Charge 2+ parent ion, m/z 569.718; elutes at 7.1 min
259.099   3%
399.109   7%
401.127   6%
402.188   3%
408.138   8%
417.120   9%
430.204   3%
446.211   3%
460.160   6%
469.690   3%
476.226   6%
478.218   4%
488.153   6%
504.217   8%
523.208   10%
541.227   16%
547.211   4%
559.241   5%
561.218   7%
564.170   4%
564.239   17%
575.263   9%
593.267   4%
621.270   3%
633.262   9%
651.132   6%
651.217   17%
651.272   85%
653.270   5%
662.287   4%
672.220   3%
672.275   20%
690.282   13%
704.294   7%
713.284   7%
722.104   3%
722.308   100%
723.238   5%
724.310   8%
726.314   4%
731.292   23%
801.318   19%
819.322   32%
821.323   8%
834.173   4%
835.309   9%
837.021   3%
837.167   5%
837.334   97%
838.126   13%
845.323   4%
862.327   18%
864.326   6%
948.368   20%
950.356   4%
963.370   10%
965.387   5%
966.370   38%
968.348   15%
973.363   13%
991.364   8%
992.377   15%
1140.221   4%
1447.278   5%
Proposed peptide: GDEDASRMEE
Match confidence: 99%
Molecular formula: C42H67N13O22S
Calculated mass: 1137.4244 Da
Intensity explained: 64%
Bonds covered: 8 of 9
Observed mass: 1137.421 Da
Order taken from the database: G1-D2
Ions assigned: 722.308 y6 | 837.334 y7 | 651.272 y5 | 966.370 y8 | 819.322 y7-H2O | 731.292 b7 | 948.368 y8-H2O | 862.327 b8 | 564.239 y4 | 973.363 b9-H2O | 963.370 a9 | 633.262 y5-H2O | 417.120 b4 | 408.138 y3 | 504.217 SRME internal | 991.364 b9 | 399.109 b4-H2O | 704.294 y6-H2O | 713.284 b7-H2O | 488.153 b5 | 460.160 a5 | 547.211 y4-NH3 | 446.211 ASRM internal

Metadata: The sample comes from Mus musculus. The spectra come from peptides that were not subjected to protease digestion. Measured on timsTOF Pro.